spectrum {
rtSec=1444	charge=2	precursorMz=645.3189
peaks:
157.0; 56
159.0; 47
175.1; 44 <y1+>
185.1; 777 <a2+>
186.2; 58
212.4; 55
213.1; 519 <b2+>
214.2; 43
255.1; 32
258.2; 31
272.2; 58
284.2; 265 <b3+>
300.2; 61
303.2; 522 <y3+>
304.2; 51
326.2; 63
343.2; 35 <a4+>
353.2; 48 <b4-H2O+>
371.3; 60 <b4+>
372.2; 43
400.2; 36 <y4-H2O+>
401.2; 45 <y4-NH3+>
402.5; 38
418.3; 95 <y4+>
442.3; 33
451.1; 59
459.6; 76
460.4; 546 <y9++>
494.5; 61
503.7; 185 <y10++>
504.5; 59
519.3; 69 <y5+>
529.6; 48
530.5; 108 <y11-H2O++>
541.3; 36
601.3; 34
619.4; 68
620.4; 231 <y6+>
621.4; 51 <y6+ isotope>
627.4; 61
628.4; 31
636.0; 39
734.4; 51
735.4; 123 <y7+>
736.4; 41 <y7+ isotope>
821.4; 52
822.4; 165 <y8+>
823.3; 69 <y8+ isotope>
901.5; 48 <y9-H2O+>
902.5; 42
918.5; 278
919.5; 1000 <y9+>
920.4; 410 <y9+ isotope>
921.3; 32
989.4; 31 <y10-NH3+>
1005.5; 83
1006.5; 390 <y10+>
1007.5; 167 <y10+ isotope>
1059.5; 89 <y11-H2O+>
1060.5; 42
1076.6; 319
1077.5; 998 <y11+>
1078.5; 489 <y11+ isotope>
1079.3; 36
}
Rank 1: VIASPSDTTN(+0.98)AGR (98%)
Elemental formula: C52H88N16O22 | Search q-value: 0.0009 | Stretches of unproven order: V1-I2, A11-G12

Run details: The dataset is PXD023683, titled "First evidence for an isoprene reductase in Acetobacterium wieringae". Conditions of this sample: organism: enrichment culture (Acetobacterium wieringae and Comamonas sp.); material: cells; medium: H2/bicarbonate minimal medium; treatment: isoprene; time: 10 days. Proteolytic enzyme: trypsin. MS instrument: Orbitrap Fusion Lumos | fragmentation: HCD. Fragments were measured at unit resolution, so match them within 0.5 m/z.